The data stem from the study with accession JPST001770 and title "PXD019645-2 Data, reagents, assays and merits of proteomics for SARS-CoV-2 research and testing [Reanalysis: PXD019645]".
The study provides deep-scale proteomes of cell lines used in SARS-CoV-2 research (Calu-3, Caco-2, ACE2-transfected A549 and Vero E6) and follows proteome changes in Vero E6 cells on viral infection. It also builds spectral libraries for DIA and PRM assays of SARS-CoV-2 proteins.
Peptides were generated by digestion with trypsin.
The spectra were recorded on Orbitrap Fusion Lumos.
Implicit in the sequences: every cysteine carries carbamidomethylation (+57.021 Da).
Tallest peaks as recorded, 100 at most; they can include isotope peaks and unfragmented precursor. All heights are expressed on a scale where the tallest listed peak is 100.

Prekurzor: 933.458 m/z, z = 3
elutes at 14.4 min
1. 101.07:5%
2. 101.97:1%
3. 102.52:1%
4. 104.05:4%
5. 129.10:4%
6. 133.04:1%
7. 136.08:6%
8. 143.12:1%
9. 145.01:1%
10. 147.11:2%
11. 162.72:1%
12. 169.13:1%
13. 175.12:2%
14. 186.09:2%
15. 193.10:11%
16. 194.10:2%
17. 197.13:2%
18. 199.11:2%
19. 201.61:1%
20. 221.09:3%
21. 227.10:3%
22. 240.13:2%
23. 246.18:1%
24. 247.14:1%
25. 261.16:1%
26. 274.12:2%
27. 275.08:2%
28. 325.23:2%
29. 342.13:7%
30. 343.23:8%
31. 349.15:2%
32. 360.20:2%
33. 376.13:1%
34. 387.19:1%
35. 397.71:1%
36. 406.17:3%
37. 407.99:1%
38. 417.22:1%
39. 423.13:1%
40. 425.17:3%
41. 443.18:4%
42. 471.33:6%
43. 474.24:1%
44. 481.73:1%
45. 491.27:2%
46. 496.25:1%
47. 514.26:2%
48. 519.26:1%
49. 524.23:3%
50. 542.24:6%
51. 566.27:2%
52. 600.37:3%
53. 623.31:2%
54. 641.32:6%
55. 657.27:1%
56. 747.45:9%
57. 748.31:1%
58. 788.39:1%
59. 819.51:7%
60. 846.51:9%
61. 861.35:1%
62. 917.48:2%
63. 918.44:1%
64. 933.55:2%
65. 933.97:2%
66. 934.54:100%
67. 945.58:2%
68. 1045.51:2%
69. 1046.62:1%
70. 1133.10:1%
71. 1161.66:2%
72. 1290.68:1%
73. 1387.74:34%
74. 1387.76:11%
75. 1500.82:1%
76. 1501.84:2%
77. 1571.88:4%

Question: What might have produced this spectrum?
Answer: GYQGLTNCMMAALPEDTVVFEKPVK 0.99

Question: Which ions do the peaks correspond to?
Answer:
ion	m/z
immonium Q	101.07
immonium M	104.05
y1-H2O	129.10
immonium C(cam)	133.04
immonium Y	136.08
y1	147.11
int(PV-CO)	169.13
int(QG)	186.09
a2	193.10
a2 M+1	194.10
int(PV)	197.13
int(PE-CO)	199.11
b2	221.09
int(PE)	227.10
y2	246.18
int(VF)	247.14
int(MAA)	274.12
int(NC)	275.08
y3-H2O	325.23
int(PED)	342.13
y3	343.23
b3	349.15
int(TNC)	376.13
b4	406.17
int(PEDT)	443.18
y4	471.33
b5	519.26
int(PEDTV)	542.24
y5	600.37
y6	747.45
y7	846.51
y8	945.58
y9	1046.62
y10	1161.66
y11	1290.68
y12	1387.74
y13	1500.82
y14	1571.88

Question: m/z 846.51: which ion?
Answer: m/z 846.51 is assigned as y7, that is, the last 7 residues (VFEKPVK), charge 1+.